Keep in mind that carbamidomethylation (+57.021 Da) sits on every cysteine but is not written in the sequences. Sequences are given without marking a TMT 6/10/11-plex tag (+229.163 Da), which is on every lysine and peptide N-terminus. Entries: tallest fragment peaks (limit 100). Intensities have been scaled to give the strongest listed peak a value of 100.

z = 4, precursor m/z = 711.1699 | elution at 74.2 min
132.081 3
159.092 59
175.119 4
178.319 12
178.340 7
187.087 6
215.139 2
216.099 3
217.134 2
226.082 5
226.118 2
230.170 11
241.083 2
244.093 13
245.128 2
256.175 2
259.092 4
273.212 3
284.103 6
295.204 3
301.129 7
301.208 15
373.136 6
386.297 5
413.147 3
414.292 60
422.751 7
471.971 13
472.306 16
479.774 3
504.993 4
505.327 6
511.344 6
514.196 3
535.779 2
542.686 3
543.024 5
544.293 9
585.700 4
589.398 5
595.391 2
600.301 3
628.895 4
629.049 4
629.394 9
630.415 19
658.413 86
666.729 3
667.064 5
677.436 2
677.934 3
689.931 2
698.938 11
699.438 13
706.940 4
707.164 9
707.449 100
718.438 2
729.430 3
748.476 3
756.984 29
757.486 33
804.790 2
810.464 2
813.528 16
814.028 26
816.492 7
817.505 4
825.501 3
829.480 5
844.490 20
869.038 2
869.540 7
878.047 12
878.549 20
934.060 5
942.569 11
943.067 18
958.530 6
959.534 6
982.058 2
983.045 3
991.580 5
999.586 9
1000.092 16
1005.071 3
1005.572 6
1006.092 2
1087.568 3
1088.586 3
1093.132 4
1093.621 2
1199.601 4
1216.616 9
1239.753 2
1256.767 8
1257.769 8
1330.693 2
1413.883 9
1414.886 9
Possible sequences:
1) ALPFWNEEIVPQIKEGKR: high, 99%
Molecular formula: C124[13C]12H216N29[15N]3O33
Monoisotopic mass: 2840.6521 Da
Precursor error: -0.6 ppm
Share of listed intensity explained: 83%
Bond coverage: 13 of 17
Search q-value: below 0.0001
Neutral mass: 2840.650 Da
Fragment ions: {"y8^2": 707.449, "b4": 658.413, "b2": 414.292, "Imm-W": 159.092, "y9^2 13C": 757.486, "y9^2": 756.984, "y10^2 13C": 814.028, "b5": 844.490, "y11^2 13C": 878.549, "a4": 630.415, "y12^2 13C": 943.067, "y10^2": 813.528, "y13^2 13C": 1000.092, "y8^3 13C": 472.306, "b1": 301.208, "y8-17^2 13C": 699.438, "y8^3": 471.971, "internal NE": 244.093, "y11^2": 878.047, "y8-17^2": 698.938, "y12^2": 942.569, "intact tag": 230.170, "y13^2": 999.586, "y8 13C": 1414.886, "b8": 1216.616, "y8": 1413.883, "internal LPFW": 544.293, "internal WN": 301.129, "a5": 816.492, "y11-17^2": 869.540, "y9^3 13C": 505.327, "internal NEE": 373.136, "b6 13C": 959.534, "b3": 511.344, "b6": 958.530, "y3": 589.398, "a2": 386.297, "internal NE-18": 226.082, "y13^3 13C": 667.064, "y10^3 13C": 543.024, "y12-17^2": 934.060, "internal EE": 259.092, "y9^3": 504.993, "b8-17": 1199.601, "y1": 175.119, "y11^3": 585.700, "b7": 1087.568, "y13^3": 666.729, "a1": 273.212, "y3^2": 295.204, "internal NE-28": 216.099, "y10^3": 542.686, "y9-17^2": 748.476, "internal PQIKE": 825.501, "y11-18^2": 869.038, "internal PF": 245.128, "y4": 718.438, "internal PQ": 226.118, "internal PF-28": 217.134, "internal EE-18": 241.083}

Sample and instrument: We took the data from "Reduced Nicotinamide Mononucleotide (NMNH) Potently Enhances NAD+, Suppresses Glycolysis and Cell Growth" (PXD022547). The origin of the sample is Homo sapiens. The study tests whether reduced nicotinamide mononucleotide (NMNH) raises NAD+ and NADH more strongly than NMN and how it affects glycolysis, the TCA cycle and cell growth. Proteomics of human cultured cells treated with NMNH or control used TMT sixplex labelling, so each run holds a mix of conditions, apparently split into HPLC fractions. Recorded for this sample: material: cultured cells. enzyme=trypsin. Instrument used: Orbitrap Fusion Lumos. Fragmentation used: HCD.